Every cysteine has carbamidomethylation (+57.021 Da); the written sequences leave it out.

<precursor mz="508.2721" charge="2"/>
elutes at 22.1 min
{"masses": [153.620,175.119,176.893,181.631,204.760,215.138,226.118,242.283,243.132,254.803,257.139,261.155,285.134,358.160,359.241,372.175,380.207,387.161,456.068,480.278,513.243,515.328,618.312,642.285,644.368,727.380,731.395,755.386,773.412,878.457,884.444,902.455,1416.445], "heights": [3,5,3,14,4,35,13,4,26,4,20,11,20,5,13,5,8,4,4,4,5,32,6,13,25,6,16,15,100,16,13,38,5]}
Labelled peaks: 175.119 [y1], 215.138 [a2], 243.132 [b2], 359.241 [y3], 372.175 [b3], 515.328 [y5], 644.368 [y6], 773.412 [y7], 884.444 [y8-H2O], 902.455 [y8]
Peptide: IEEEGVALR
P(correct): 0.99
Formula: C43H74N12O16
Calculated mass: 1014.5346 Da
Mass error: -4.8 ppm
Matched intensity: 59%
Cleavages seen: 6 of 8
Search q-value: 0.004
Taxon: Saccharomyces cerevisiae
Precursor neutral mass: 1014.530 Da

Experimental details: The biological source of the sample is Saccharomyces cerevisiae. Experimental condition: strain: BY4741; material: isolated vacuoles; genotype: wild type; time: stationary phase. Digestion was done with trypsin. Mass spectrometer: Orbitrap Eclipse. Fragmentation method: HCD.